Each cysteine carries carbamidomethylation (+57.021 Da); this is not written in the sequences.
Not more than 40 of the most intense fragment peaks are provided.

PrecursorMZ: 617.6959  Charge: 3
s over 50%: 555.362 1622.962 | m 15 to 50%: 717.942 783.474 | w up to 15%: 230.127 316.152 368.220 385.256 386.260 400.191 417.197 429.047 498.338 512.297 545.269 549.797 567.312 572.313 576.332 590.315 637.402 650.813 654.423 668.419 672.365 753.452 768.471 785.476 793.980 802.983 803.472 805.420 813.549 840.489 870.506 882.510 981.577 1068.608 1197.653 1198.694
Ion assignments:
y15	1622.962
y5	555.362
y7	783.474
y13++	717.942
y6	654.423
y14++	768.471
b11-H2O++	590.315
b8	882.510
b9	981.577
y4	498.338
b11	1197.653
y8	870.506
b3	316.152
y15-H2O++	802.983
b6	672.365
y12++	668.419
y15-NH3++	803.472
b10	1068.608
b4	417.197
y6-NH3	637.402
y3	385.256
Peptide: DLSTVRPIVSEVGILPR
Assignment confidence: almost certain
Other contenders: n/a
Mods: none; Molecular formula: C82H143N23O25; Error: +1.8 ppm; Bonds covered: 12 of 16; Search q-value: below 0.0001; From protein: Polyribonucleotide nucleotidyltransferase (pnp, Q57A96); Residues: 322-338; Measured neutral mass: 1850.066 Da

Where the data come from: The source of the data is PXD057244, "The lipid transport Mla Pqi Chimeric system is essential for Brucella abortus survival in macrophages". Taxon: Brucella abortus. Protein digestion was performed with trypsin. Analysis was carried out on timsTOF Pro.